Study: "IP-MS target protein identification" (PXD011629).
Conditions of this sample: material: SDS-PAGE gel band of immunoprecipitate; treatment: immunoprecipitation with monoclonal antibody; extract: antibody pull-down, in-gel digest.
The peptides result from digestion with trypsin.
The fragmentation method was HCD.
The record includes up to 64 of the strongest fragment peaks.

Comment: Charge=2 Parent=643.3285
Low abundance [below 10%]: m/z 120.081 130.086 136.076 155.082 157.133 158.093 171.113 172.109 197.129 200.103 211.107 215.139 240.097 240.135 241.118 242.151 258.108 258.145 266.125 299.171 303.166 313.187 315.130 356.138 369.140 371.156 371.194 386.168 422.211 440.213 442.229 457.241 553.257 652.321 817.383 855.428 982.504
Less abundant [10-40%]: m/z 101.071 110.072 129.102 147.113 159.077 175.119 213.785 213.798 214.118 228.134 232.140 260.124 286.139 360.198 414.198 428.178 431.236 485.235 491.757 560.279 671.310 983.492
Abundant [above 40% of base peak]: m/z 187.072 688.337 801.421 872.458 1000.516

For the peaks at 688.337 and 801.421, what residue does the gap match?
That is a gap of 113.084, so it matches leucine or isoleucine (L/I) (residue mass 113.084).

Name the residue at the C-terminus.
R = arginine.

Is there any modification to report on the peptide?
No reportable modification.

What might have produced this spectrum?
DAVQALQEAQGR
Estimated probability: 99%

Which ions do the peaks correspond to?
872.46 → y8
801.42 → y7
1000.52 → y9
688.34 → y6
187.07 → b2
560.28 → y5
431.24 → y4
983.49 → y9-NH3
159.08 → a2
228.13 → internal VQ
286.14 → b3
491.76 → y9-H2O++
175.12 → y1
232.14 → y2
485.24 → b5
671.31 → y6-NH3
101.07 → imm Q
360.20 → y3
414.20 → b4
200.10 → internal QA
258.11 → internal QE
299.17 → internal AVQ
313.19 → internal QAL
240.10 → internal QE-H2O
171.11 → internal AV
982.50 → y9-H2O
457.24 → a5
172.11 → internal QA-CO
158.09 → y1-NH3
371.19 → internal LQE
386.17 → internal EAQG
242.15 → internal LQ
855.43 → b8
258.15 → a3
442.23 → internal ALQE

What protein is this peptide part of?
C-type lectin domain family 11 member A (CLEC11A, Q9Y240, Homo sapiens), residues 155 to 166.

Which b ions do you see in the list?
b2, b3, b4, b5 and b8.